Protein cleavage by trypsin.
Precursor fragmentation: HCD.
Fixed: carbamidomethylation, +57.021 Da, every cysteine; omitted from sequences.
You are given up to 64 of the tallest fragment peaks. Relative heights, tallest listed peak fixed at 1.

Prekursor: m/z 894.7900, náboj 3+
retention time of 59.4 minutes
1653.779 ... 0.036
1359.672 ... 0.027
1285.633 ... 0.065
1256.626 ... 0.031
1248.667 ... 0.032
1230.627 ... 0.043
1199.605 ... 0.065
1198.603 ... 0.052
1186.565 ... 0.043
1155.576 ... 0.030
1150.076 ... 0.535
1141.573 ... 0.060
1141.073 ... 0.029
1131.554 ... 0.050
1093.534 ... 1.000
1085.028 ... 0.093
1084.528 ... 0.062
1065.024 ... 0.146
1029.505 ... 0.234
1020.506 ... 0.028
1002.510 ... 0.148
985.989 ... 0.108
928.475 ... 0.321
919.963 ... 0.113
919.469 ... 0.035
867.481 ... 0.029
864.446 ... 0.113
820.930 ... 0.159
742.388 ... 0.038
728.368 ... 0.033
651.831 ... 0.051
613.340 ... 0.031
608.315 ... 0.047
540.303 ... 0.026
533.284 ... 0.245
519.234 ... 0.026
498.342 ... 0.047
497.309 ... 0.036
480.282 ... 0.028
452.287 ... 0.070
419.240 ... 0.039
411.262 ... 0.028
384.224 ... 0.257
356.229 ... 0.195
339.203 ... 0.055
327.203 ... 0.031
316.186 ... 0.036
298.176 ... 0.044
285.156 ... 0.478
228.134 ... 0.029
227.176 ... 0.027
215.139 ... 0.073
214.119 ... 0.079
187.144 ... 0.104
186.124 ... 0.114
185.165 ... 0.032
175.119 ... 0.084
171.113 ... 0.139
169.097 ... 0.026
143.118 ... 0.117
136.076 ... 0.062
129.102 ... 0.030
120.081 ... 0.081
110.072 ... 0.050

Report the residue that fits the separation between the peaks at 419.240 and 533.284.
Taking the difference yields 114.044, in agreement with asparagine (N), residue mass 114.043.

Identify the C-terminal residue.
Arginine (R).

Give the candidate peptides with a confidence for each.
#1 GLNVIGASDQSPLQSPSNLRDNPFR (0.99)

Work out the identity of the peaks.
  1093.534 y20++
  1150.076 y21++
  285.156 b3
  928.475 y16++
  384.224 b4
  533.284 y4
  1029.505 y18++
  356.229 a4
  820.930 y14++
  1065.024 y19++
  171.113 b2
  143.118 a2
  186.124 int NV-CO
  919.963 y16-NH3++
  864.446 y15++
  985.989 y17++
  1085.028 y20-NH3++
  175.119 y1
  120.081 imm F
  214.119 int NV
  1199.605 y22++
  1285.633 y11-NH3
  1084.528 y20-H2O++
  1141.573 y21-NH3++
  339.203 int PLQ
  1198.603 y10-NH3
  651.831 y11++
  608.315 y10++
  298.176 int SPL
  419.240 y3
  497.309 b5
  919.469 y16-H2O++
  327.203 int LNV
  1256.626 y23++
  228.134 int LN
  1141.073 y21-H2O++
  1020.506 y18-H2O++
  480.282 b5-NH3

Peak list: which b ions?
b2, b3, b4 and b5.

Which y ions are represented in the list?
y1, y3, y4, y10, y11, y14, y15, y16, y17, y18, y19, y20, y21, y22 and y23.

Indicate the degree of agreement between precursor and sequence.
theoretical_mz=894.7913; error=-1.5 ppm.

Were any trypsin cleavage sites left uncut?
The missed-cleavage count is 1, with no cut after R20.